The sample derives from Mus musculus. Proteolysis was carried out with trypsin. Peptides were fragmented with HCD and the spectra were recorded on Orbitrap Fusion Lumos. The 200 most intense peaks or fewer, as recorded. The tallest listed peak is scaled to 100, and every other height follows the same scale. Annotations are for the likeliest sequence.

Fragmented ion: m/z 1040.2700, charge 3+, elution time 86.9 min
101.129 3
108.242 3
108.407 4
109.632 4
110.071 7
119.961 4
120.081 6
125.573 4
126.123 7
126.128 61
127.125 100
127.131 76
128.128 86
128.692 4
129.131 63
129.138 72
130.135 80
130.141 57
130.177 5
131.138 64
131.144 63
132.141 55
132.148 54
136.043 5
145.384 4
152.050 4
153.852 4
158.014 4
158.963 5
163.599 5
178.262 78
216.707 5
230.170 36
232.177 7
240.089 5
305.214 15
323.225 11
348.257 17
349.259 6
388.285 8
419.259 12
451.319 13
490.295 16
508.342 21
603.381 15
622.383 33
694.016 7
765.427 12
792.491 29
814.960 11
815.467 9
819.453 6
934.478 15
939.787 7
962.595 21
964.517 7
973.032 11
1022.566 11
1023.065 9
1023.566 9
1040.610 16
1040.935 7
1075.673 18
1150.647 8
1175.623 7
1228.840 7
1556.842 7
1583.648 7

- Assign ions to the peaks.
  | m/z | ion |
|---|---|
| 126.123 | tag reporter |
| 126.128 | tag reporter |
| 127.125 | tag reporter |
| 127.131 | tag reporter |
| 128.128 | tag reporter |
| 129.131 | tag reporter |
| 129.138 | tag reporter |
| 130.135 | tag reporter |
| 130.141 | tag reporter |
| 131.138 | tag reporter |
| 131.144 | tag reporter |
| 132.141 | tag reporter |
| 132.148 | tag reporter |
| 305.214 | cleaved tag |
| 419.259 | b1 |
| 451.319 | y1 |
| 490.295 | b2 |
| 508.342 | y2 |
| 603.381 | b3 |
| 622.383 | y3 |
| 765.427 | b8²⁺ |
| 792.491 | y5 |
| 814.960 | b9²⁺ |
| 815.467 | b9²⁺+i |
| 819.453 | b5 |
| 934.478 | b6 |
| 962.595 | y7 |
| 964.517 | b12-NH3²⁺ |
| 973.032 | b12²⁺ |
| 1022.566 | b13²⁺ |
| 1023.065 | b13²⁺+i |
| 1023.566 | b13²⁺+2i |
| 1075.673 | y8 |

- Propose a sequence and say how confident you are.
  1. [TMTpro]-NAITDDYK[TMTpro]VTSQVLGLGINGK[TMTpro] (prob. 99%)

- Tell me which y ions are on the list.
  y1, y2, y3, y5, y7 and y8.

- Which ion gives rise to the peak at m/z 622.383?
  You are looking at y3 at m/z 622.383, which corresponds to the last 3 residues (NGK), charge 1+.

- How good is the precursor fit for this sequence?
  The theoretical value, m/z 1040.2691, yields a relative error of +0.8 ppm.